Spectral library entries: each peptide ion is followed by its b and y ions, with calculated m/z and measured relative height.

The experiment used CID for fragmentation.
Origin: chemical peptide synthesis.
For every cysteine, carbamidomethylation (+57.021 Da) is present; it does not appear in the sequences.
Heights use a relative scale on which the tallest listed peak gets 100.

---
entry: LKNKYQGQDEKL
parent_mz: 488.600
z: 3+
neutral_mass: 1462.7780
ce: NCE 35
moz: [195.123, 242.186, 260.197, 316.666, 324.197, 345.177, 356.229, 388.227, 389.239, 484.324, 504.266, 538.280, 602.801, 611.807, 632.325, 647.388, 666.849, 675.854, 689.346, 775.446, 817.405, 832.468, 960.526, 980.468, 1075.553, 1108.563, 1204.596, 1222.606]
i: [1, 11, 5, 1, 1, 1, 4, 5, 36, 1, 3, 69, 54, 100, 2, 2, 54, 40, 13, 3, 4, 1, 1, 5, 2, 1, 1, 1]
ion: ["y3++", "b2", "y2", "y5++", "b5++", "y6++", "b3", "b6++", "y3", "b4", "y4", "b9++", "b10++", "y10++", "y5", "b5", "b11++", "y11++", "y6", "b6", "y7", "b7", "b8", "y8", "b9", "y9", "b10", "y10"]

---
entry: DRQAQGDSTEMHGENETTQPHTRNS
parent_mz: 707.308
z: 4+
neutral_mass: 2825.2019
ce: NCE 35
moz: [205.438, 220.093, 236.119, 237.789, 239.124, 272.135, 280.475, 300.148, 307.654, 314.158, 347.841, 356.180, 376.194, 386.173, 390.855, 400.194, 420.210, 429.689, 452.858, 471.231, 477.242, 480.212, 514.879, 521.257, 536.577, 544.734, 580.257, 585.779, 599.290, 610.254, 614.300, 623.271, 629.591, 642.800, 656.311, 663.273, 685.964, 707.294, 707.321, 711.353, 724.307, 735.832, 738.310, 743.314, 771.338, 771.815, 804.362, 817.679, 828.837, 839.412, 852.365, 858.370, 869.882, 893.358, 904.399, 907.727, 940.460, 943.882, 959.418, 984.927, 994.406, 1028.443, 1041.507, 1058.435, 1085.956, 1088.460, 1114.467, 1170.550, 1175.491, 1178.496, 1214.015, 1219.501, 1278.044, 1284.593, 1356.560, 1413.581, 1413.635, 1470.657, 1542.624]
i: [1, 1, 2, 1, 1, 2, 1, 3, 6, 1, 9, 44, 9, 3, 1, 4, 3, 2, 1, 16, 33, 2, 1, 13, 39, 6, 11, 5, 13, 3, 34, 11, 5, 16, 12, 17, 100, 1, 1, 51, 4, 48, 3, 9, 79, 79, 53, 2, 28, 16, 4, 8, 24, 86, 3, 5, 13, 38, 9, 3, 21, 5, 6, 46, 1, 30, 2, 1, 1, 1, 1, 23, 1, 1, 3, 1, 1, 1, 1]
ion: ["y5+++", "y2", "b4++", "y6+++", "y4++", "b2", "y7+++", "b5++", "y5++", "y8+++", "y9+++", "y6++", "y3", "b7++", "y10+++", "b3", "y7++", "b8++", "b12+++", "b4", "y4", "b9++", "b14+++", "y9++", "y14+++", "b10++", "y15+++", "y10++", "b5", "b11++", "y5", "y16+++", "b17+++", "y11++", "b6", "b18+++", "y18+++", "b13++", "y12++", "y6", "y19+++", "y13++", "b20+++", "y20+++", "b7", "b14++", "y14++", "b22+++", "b15++", "y7", "y23+++", "b8", "y15++", "b16++", "y24+++", "b24+++", "y8", "b17++", "b9", "y17++", "b18++", "y18++", "y9", "b19++", "y19++", "b10", "y20++", "y10", "b21++", "y21++", "y22++", "b11", "y23++", "y11", "b12", "b13", "y12", "y13", "b14"]

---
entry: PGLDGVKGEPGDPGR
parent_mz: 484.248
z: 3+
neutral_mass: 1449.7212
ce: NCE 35
moz: [155.081, 165.100, 175.119, 232.140, 251.124, 268.166, 299.651, 329.193, 334.192, 362.703, 364.172, 383.193, 427.224, 440.214, 444.220, 456.730, 475.751, 501.242, 504.261, 506.265, 534.775, 539.282, 561.775, 592.289, 598.294, 638.812, 648.831, 667.377, 677.341, 724.399, 727.337, 784.358, 853.441, 912.453, 950.494, 1007.516, 1122.543]
i: [6, 1, 3, 1, 1, 5, 27, 100, 1, 1, 1, 22, 20, 3, 2, 6, 12, 4, 1, 1, 22, 10, 92, 19, 32, 1, 9, 5, 31, 1, 1, 7, 15, 1, 1, 1, 1]
ion: ["b2", "y3++", "y1", "y2", "y5++", "b3", "y6++", "y3", "b7++", "b8++", "y7++", "b4", "b9++", "b5", "y4", "y9++", "b10++", "y5", "b11++", "y10++", "y11++", "b6", "b12++", "y12++", "y6", "b14++", "y13++", "b7", "y14++", "b8", "y7", "y8", "b9", "y9", "b10", "b11", "b12"]

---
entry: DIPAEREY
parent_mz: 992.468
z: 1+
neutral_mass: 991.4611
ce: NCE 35
moz: [311.124, 326.171, 397.208, 467.225, 526.251, 596.267, 667.305, 682.352, 764.357, 811.394, 877.441]
i: [1, 1, 1, 5, 1, 1, 1, 3, 13, 4, 100]
ion: ["y2", "b3", "b4", "y3", "b5", "y4", "y5", "b6", "y6", "b7", "y7"]

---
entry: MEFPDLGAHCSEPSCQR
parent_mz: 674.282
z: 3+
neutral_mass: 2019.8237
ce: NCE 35
moz: [232.108, 261.090, 303.178, 324.150, 408.159, 432.187, 463.208, 499.724, 505.212, 512.203, 550.240, 579.739, 580.732, 616.251, 620.238, 623.255, 644.761, 647.293, 687.776, 701.304, 733.323, 736.303, 758.817, 776.336, 790.344, 807.343, 859.834, 861.381, 863.368, 880.878, 945.399, 998.440, 1023.398, 1158.471, 1160.457, 1231.494, 1245.503, 1288.516, 1374.545, 1401.600, 1516.627]
i: [1, 13, 1, 2, 10, 1, 1, 1, 1, 1, 1, 1, 2, 1, 2, 1, 6, 8, 3, 6, 1, 1, 6, 1, 1, 97, 1, 1, 2, 100, 16, 1, 1, 1, 1, 1, 1, 1, 1, 1, 1]
ion: ["y3++", "b2", "y2", "y5++", "b3", "y7++", "y3", "b9++", "b4", "y8++", "y4", "b10++", "y9++", "y10++", "b5", "b11++", "y11++", "y5", "b12++", "y12++", "b6", "b13++", "y13++", "y6", "b7", "y14++", "b15++", "b8", "y7", "y15++", "y16++", "b9", "y8", "b10", "y9", "y10", "b11", "y11", "b12", "y12", "y13"]

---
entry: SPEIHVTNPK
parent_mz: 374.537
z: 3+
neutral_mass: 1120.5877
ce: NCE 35
moz: [122.586, 147.113, 185.092, 230.132, 244.166, 279.666, 282.642, 314.135, 332.177, 348.195, 358.208, 382.701, 404.737, 427.219, 439.722, 459.256, 469.259, 488.248, 517.785, 558.325, 564.278, 663.346, 695.383, 808.468, 878.437, 937.510]
i: [1, 1, 10, 1, 3, 7, 13, 4, 3, 13, 3, 1, 19, 1, 3, 18, 55, 1, 100, 16, 7, 1, 3, 2, 1, 1]
ion: ["y2++", "y1", "b2", "y4++", "y2", "y5++", "b5++", "b3", "b6++", "y6++", "y3", "b7++", "y7++", "b4", "b8++", "y4", "y8++", "b9++", "y9++", "y5", "b5", "b6", "y6", "y7", "b8", "y8"]

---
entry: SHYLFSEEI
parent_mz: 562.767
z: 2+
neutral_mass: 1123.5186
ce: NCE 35
moz: [225.098, 251.126, 261.145, 368.177, 388.162, 390.187, 432.698, 477.219, 497.219, 501.246, 519.251, 624.288, 648.314, 735.346, 737.372, 864.389, 900.435, 993.431]
i: [8, 1, 39, 1, 5, 9, 11, 27, 100, 18, 11, 9, 44, 15, 2, 52, 1, 61]
ion: ["b2", "b4++", "y2", "b6++", "b3", "y3", "b7++", "y4", "b8++", "b4", "y8++", "y5", "b5", "b6", "y6", "b7", "y7", "b8"]

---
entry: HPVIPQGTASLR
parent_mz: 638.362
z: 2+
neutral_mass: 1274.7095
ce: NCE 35
moz: [235.119, 288.203, 334.187, 365.206, 375.235, 415.230, 415.730, 446.272, 447.271, 451.248, 471.772, 494.764, 521.306, 544.324, 547.320, 551.306, 569.833, 604.341, 672.383, 729.404, 732.400, 829.453, 830.452, 901.489, 942.537, 988.521, 1041.605, 1101.605, 1138.658]
i: [31, 1, 3, 1, 1, 5, 2, 1, 16, 1, 8, 1, 5, 1, 2, 1, 100, 2, 1, 1, 2, 86, 24, 1, 26, 1, 67, 2, 14]
ion: ["b2", "y2", "b3", "b7++", "y3", "y8++", "b8++", "y4", "b4", "b9++", "y9++", "b10++", "y10++", "b5", "y5", "b11++", "y11++", "y6", "b6", "b7", "y7", "y8", "b8", "b9", "y9", "b10", "y10", "b11", "y11"]

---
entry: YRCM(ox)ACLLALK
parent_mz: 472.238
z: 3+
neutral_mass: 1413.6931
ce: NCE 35
moz: [147.113, 166.121, 222.663, 260.197, 279.205, 314.123, 320.172, 331.234, 349.641, 359.220, 394.739, 429.656, 444.318, 480.202, 486.198, 542.740, 548.272, 557.402, 578.259, 626.322, 627.238, 634.801, 698.275, 717.433, 788.470, 858.306, 971.390, 1155.511]
i: [8, 1, 7, 11, 4, 25, 16, 51, 61, 32, 10, 82, 83, 10, 40, 30, 37, 100, 31, 16, 20, 10, 55, 76, 19, 6, 4, 2]
ion: ["y1", "y3++", "y4++", "y2", "y5++", "b4++", "b2", "y3", "b5++", "y6++", "y7++", "b6++", "y4", "b3", "b7++", "b8++", "y9++", "y5", "b9++", "y10++", "b4", "b10++", "b5", "y6", "y7", "b6", "b7", "b9"]

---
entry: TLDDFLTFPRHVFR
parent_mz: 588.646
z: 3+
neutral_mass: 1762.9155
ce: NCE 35
moz: [175.119, 211.132, 215.139, 322.187, 330.166, 406.238, 421.256, 445.193, 479.772, 530.296, 558.315, 586.838, 592.261, 660.372, 705.345, 714.416, 717.886, 721.875, 775.399, 795.409, 806.393, 811.469, 831.941, 953.461, 958.537, 1050.514, 1343.674]
i: [1, 1, 4, 1, 1, 1, 1, 1, 2, 4, 1, 1, 1, 5, 1, 1, 8, 1, 100, 1, 1, 1, 2, 1, 1, 1, 1]
ion: ["y1", "y3++", "b2", "y2", "b3", "y6++", "y3", "b4", "y7++", "y8++", "y4", "y9++", "b5", "y10++", "b6", "y5", "y11++", "b12++", "y12++", "b13++", "b7", "y6", "y13++", "b8", "y7", "b9", "b11"]